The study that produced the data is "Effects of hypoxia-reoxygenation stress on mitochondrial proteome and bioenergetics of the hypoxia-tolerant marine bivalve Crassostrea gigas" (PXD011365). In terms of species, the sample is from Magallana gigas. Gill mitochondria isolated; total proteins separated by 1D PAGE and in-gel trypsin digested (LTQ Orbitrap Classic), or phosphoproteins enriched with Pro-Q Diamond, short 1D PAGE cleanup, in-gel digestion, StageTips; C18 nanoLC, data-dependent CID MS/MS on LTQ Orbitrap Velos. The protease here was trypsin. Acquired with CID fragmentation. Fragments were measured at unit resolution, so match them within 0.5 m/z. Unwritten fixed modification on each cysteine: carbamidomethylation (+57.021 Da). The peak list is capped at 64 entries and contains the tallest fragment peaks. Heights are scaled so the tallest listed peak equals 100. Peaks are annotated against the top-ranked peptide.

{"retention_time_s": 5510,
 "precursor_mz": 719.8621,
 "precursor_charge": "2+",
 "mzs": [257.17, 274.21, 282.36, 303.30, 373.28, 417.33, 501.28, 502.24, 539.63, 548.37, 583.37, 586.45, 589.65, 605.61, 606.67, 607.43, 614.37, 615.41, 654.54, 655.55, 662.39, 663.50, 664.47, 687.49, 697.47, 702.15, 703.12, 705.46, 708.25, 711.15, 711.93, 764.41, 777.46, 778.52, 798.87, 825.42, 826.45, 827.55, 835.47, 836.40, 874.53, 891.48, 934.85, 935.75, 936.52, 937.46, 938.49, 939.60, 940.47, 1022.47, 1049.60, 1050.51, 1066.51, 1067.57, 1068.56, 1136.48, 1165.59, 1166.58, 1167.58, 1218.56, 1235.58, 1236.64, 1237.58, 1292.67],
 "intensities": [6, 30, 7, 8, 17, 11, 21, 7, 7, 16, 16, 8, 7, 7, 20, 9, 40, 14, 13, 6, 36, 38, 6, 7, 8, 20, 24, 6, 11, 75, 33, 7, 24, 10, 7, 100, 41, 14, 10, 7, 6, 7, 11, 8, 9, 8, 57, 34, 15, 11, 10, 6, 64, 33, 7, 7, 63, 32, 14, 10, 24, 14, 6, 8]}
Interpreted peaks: 303.30 y_3, 417.33 y_4, 548.37 y_5, 662.39 y_6, 825.42 y_7, 938.49 y_8, 1066.51 y_9, 1165.59 y_10, 583.37 y_10++, 663.50 y_11++, 274.21 b_2, 373.28 b_3, 501.28 b_4, 614.37 b_5, 777.46 b_6, 891.48 b_7, 1022.47 b_8, 1136.48 b_9, 1235.58 b_10, 1292.67 b_11, 1049.60 y_9-NH3, 257.17 b_2-NH3, 874.53 b_7-NH3, 1218.56 b_10-NH3, 586.45 a_5, 711.15 precursor-H2O++, 502.24 b_4 isotope, 615.41 b_5 isotope, 778.52 b_6 isotope, 826.45 y_7 isotope, 939.60 y_8 isotope, 1050.51 y_9-NH3 isotope, 1067.57 y_9 isotope, 1166.58 y_10 isotope, 1236.64 b_10 isotope
Candidate: LCVQLYNMNVGK - high
Modified residues: only the fixed ones
Backbone bonds with an ion: 11 of 11
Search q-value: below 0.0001
Precursor neutral mass: 1437.710 Da